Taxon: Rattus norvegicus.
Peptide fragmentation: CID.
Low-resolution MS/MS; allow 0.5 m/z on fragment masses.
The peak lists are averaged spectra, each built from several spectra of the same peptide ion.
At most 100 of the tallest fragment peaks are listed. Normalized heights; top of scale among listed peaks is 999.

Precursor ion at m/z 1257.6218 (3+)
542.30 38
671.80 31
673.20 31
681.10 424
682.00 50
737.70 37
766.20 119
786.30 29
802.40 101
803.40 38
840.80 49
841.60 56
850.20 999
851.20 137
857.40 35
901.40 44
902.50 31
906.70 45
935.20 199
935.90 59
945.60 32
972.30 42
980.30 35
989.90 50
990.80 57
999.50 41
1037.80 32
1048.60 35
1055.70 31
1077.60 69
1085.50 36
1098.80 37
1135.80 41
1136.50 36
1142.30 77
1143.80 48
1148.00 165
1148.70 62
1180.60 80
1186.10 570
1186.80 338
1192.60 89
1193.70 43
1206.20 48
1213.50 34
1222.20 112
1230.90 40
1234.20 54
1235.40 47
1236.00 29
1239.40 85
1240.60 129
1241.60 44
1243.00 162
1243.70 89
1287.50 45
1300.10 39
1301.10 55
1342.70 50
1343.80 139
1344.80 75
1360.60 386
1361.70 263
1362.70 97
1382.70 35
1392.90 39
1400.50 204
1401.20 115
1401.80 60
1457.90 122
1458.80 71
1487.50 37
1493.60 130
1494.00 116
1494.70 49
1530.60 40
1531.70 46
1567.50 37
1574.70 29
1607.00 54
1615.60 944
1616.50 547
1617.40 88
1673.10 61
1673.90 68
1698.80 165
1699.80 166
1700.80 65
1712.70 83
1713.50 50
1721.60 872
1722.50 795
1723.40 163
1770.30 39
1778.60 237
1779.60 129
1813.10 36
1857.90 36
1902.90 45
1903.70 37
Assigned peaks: 802.40 is y8, 901.40 is y9, 1048.60 is y10, 1192.60 is y12, 1360.60 is y14, 681.10 is y14 2+, 1530.60 is y16, 766.20 is y16 2+, 1698.80 is y18, 850.20 is y18 2+, 906.70 is y19 2+, 935.20 is y20 2+, 1055.70 is y22 2+, 1243.00 is y26 2+, 1300.10 is y27 2+, 1343.80 is y28 2+, 1457.90 is y30 2+, 1493.60 is y31 2+, 1615.60 is y33 2+, 1721.60 is y35 2+, 1148.00 is y35 3+, 1778.60 is y36 2+, 542.30 is b5, 786.30 is b7, 857.40 is b8, 972.30 is b9, 1287.50 is b12, 1487.50 is b14, 1574.70 is b15, 1902.90 is b18, 1206.20 is b24 2+, 1342.70 is y14-H2O, 1186.10 is y25 2+ or y36 3+, 1400.50 is b13 or y29 2+, 1712.70 is y35-H2O 2+ or y35-NH3 2+, 803.40 is y8 M+1, 902.50 is y9 M+1, 1193.70 is y12 M+1, 1361.70 is y14 M+1, 1531.70 is y16 M+1, 1699.80 is y18 M+1
Match: SQNPDPFADLSDLSSSLQGLPAGLPAGSFVGTSATTHK, 99%
Mods: none; Calculated mass: 3769.8435 Da; Bonds covered: 21 of 37; Taxon: Rattus norvegicus